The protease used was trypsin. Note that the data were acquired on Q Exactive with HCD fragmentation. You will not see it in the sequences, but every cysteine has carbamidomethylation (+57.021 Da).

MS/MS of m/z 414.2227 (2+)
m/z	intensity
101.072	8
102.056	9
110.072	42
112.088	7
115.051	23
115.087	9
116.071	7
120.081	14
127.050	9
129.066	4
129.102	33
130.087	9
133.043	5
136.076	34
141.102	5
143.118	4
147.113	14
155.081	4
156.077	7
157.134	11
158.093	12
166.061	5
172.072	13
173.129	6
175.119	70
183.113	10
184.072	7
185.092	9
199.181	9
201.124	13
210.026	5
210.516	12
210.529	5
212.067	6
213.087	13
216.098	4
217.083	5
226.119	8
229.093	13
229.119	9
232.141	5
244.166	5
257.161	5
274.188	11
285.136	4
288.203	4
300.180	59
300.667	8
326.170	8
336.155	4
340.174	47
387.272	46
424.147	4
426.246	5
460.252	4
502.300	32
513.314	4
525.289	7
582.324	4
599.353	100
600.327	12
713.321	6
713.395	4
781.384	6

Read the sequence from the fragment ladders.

The neutral mass is 826.431 Da for the 2+ precursor at m/z 414.2227.

y ladder, starting at 19.018 for water plus a proton, read from the C-terminus:
y1 175.119: +156.101 = R
y2 274.188: +99.069 = V
y3 387.272: +113.084 = L/I
y4 502.300: +115.028 = D
y5 599.353: +97.053 = P
y6 713.395: +114.042 = N
From the final y ion to the full peptide (MH+): 114.04 = a gap consistent with N, or G + G

Start at 1.007 (a proton) and follow the b series from the N-terminus:
b(n) 115.051: +114.044 = a gap consistent with N, or G + G
b(n) 229.093: +114.042 = N

The steps fix <gap 114.044>NPDLVR, where a mass stands for residues that they leave open. Leu and Ile weigh the same, so both are written L.

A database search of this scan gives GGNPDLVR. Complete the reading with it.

114.044: GG, 114.043 by calculation
The peptide's calculated mass is 826.430 Da.

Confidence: 99%
Annotated peaks:
y1	175.119
y2	274.188
y3	387.272
y4	502.300
y5	599.353
y5^2	300.180
y6	713.395
b2	115.051
b3	229.093
y1-17	158.093
y2-17	257.161
y5-17	582.324
b3-17	212.067
b5-17	424.147
internal-GN	172.072
internal-PD-28	185.092
internal-DL-28	201.124
internal-PD	213.087
internal-DL	229.119
internal-PDL	326.170
R-17 immonium	112.088